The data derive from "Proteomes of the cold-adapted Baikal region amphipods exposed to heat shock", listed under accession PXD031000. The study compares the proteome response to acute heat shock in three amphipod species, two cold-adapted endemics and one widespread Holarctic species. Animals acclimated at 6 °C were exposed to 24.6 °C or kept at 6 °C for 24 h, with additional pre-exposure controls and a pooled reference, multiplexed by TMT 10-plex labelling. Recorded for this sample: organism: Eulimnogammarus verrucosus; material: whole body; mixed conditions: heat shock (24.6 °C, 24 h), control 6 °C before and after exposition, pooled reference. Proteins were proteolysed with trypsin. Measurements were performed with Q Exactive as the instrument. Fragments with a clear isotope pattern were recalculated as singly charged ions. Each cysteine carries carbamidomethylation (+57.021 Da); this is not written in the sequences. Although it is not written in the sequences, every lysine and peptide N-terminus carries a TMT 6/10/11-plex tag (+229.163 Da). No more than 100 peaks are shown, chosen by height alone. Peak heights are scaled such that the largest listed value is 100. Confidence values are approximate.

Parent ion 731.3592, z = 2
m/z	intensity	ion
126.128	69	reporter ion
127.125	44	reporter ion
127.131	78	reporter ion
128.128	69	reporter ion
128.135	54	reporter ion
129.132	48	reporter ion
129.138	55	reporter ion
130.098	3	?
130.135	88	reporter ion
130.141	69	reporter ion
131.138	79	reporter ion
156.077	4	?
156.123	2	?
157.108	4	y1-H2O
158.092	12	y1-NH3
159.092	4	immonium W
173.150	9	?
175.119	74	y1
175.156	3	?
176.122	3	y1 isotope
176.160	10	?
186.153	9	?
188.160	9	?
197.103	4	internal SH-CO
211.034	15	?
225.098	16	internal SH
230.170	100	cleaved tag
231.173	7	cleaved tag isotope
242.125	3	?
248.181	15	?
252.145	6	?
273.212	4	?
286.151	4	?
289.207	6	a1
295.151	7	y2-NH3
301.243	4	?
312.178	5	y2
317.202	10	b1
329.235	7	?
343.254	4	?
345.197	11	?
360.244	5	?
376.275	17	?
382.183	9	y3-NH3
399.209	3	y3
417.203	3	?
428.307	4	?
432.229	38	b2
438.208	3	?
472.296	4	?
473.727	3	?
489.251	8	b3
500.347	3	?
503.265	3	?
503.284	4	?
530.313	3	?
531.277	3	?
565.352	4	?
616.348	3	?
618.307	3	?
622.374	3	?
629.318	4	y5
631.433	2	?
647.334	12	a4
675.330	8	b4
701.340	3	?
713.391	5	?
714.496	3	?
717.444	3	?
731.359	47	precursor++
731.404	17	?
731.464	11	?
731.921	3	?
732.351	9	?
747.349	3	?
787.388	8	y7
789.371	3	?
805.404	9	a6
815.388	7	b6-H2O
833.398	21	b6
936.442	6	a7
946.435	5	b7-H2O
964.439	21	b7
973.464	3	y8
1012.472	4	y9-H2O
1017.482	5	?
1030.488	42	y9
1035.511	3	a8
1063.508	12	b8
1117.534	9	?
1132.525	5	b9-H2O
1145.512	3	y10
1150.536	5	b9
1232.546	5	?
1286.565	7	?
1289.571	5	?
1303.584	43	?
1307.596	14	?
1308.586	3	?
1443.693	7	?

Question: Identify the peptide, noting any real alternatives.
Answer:
#1 SN(deam)GWGTMVSHR, 99%